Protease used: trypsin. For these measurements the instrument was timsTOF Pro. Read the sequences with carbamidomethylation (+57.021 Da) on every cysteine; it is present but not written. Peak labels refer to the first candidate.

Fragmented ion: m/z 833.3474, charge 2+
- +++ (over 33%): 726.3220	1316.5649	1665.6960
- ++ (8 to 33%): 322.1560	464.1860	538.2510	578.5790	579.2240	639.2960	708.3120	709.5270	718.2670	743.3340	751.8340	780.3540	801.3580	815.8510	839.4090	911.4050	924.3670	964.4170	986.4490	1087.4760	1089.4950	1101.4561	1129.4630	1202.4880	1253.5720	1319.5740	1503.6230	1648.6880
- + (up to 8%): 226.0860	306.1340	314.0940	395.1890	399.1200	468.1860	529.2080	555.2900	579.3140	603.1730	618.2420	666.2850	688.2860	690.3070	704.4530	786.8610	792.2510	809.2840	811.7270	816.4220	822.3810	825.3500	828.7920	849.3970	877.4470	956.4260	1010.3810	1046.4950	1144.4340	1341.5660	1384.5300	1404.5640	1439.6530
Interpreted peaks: a2+ = 322.16 | b3+ = 464.19 | y4+ = 538.25 | b4+ = 579.22 | y5+ = 639.30 | y6-H2O+ = 708.31 | y6+ = 726.32 | y12++ = 751.83 | p-CH4SO++ = 801.36 | b6-H2O+ = 809.28 | y7-NH3+ = 822.38 | y7+ = 839.41 | y8+ = 986.45 | b8-NH3+ = 1010.38 | y9+ = 1087.48 | y11+ = 1316.56 | b11+ = 1404.56 | p+ = 1665.70
Possible peptides:
1. YWNDTM[Oxidation]LSTFEDK: 0.99
Modifications: oxidation on M6 | Elemental formula: C74H104N16O26S | Theoretical neutral mass: 1664.7028 Da | Intensity explained: 48% | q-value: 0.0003 | Observed mass: 1664.680 Da | Residues the ladder does not order: F10-E11, D12-K13